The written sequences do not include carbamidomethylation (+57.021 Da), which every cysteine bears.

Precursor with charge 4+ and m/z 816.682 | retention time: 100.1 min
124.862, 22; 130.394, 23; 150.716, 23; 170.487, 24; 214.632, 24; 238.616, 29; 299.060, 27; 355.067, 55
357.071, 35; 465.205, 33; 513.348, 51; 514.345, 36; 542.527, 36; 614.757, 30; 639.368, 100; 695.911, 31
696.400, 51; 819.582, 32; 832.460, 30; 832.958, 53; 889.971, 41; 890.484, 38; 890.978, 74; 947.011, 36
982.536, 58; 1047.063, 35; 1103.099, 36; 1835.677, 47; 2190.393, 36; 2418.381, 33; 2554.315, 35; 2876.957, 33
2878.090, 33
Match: K(+114.04)DGNASGTTLLEALDCILPPTRPTDKPLR
Match probability: 0.60
Observed mass: 3262.699 Da
Annotation: y4 513.348; y11++ 639.368; y12++ 695.911; y14++ 832.460; y15++ 889.971; y19++ 1103.099; b9-NH3++ 465.205; y14++ M+1 832.958

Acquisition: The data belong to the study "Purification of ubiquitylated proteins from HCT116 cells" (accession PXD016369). Derived from Homo sapiens. The sample: strain: HCT116; material: cells; health: colon carcinoma; treatment: untreated; dose: 0 M; time: 0 min; extract: di-Gly peptide enrichment of TUBE-captured ubiquitylated proteins. The enzyme used for digestion was trypsin. The spectra were recorded on Q Exactive.